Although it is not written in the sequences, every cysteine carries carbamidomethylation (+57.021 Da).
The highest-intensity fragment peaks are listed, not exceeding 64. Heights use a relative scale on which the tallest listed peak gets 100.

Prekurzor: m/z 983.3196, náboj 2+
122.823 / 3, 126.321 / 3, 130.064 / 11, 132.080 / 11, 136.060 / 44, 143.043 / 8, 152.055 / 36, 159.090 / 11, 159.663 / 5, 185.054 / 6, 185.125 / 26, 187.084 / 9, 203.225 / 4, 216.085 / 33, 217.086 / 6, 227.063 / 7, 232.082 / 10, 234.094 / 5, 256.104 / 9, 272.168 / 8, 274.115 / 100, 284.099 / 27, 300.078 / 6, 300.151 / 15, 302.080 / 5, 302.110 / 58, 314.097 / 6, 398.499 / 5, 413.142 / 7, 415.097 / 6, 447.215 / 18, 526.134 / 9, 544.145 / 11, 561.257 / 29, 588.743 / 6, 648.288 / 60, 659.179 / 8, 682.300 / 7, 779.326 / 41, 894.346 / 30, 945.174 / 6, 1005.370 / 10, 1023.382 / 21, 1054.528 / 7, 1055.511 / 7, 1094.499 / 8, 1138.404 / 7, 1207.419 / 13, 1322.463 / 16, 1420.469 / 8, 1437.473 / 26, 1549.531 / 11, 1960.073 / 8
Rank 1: DWEDDS(ph)DEDMSNFDR(+10) (near certain)
PTMs: phosphorylation on S6 and a heavy SILAC label on R15 | Molecular formula: C69[13C]6H103N16[15N]4O38PS | Error: -1.9 ppm | Explained intensity: 61% | From protein: Prostaglandin E synthase 3 (PTGES3, Q15185) | Organism: Homo sapiens | Measured neutral mass: 1964.625 Da | Order not shown by the fragments: D1-W2, E3-D4, D5-S6
Annotated peaks:
* 185.13 = y1
* 300.15 = y2
* 447.22 = y3
* 561.26 = y4
* 648.29 = y5
* 779.33 = y6
* 894.35 = y7
* 1023.38 = y8
* 1138.40 = y9
* 1420.47 = y11
* 302.11 = b2
* 1005.37 = y8-18
* 1207.42 = y10-98
* 1322.46 = y11-98
* 1437.47 = y12-98
* 284.10 = b2-18
* 413.14 = b3-18
* 274.12 = a2
* 159.09 = imm W

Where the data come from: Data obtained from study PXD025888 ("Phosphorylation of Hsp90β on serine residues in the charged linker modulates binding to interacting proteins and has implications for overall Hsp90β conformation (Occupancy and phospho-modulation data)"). Organism: Homo sapiens. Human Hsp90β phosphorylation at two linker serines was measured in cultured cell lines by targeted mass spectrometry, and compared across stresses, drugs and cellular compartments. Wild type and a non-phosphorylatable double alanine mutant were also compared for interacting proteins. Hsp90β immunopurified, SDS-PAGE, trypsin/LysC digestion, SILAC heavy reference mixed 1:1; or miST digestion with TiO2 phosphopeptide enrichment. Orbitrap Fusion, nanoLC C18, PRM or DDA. For these measurements the instrument was Orbitrap Fusion.